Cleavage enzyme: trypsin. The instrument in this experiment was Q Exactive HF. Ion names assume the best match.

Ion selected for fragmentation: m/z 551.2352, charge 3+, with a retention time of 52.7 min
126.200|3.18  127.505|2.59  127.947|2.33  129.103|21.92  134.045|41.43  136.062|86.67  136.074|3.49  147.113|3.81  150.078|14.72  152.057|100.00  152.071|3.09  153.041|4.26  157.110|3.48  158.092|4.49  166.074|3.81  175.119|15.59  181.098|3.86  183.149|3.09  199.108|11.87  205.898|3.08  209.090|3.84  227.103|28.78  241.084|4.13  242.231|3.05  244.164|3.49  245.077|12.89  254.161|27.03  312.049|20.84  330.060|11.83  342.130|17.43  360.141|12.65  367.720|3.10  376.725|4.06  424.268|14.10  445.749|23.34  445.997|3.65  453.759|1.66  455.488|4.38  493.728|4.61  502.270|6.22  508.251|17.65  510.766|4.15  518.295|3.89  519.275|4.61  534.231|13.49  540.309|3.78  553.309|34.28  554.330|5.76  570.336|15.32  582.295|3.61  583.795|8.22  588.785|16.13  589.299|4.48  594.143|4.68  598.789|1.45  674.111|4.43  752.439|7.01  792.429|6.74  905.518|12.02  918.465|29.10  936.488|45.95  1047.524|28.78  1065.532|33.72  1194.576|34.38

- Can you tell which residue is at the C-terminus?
  Aspartate, D.

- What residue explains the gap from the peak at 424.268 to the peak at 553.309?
  The gap amounts to 129.041; the matching residue is glutamate (E) at residue mass 129.043.

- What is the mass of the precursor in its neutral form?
  1650.684 Da, the result of (m/z minus 1.00728) times 3.

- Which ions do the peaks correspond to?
  134.045 is y1 +D | 360.141 is y3 +PE | 254.161 is b2 +RP | 424.268 is b4 +GL | 553.309 is b5 +E | 752.439 is b7 +KA | 376.725 is b7^2+ | 245.077 is y2-H2O | 342.130 is y3-H2O | 367.720 is b7-H2O^2+ | 936.488 is b9-H3PO4 | 1065.532 is b10-H3PO4 | 1194.576 is b11-H3PO4

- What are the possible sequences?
  RPGLEKAS[Phospho]DEEPED [0.99]

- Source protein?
  DIS3-like exonuclease 2 (Dis3l2, Q8CI75), residues 857 to 870.

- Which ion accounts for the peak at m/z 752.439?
  m/z 752.439 represents b7, namely the first 7 residues (RPGLEKA), charge 1+.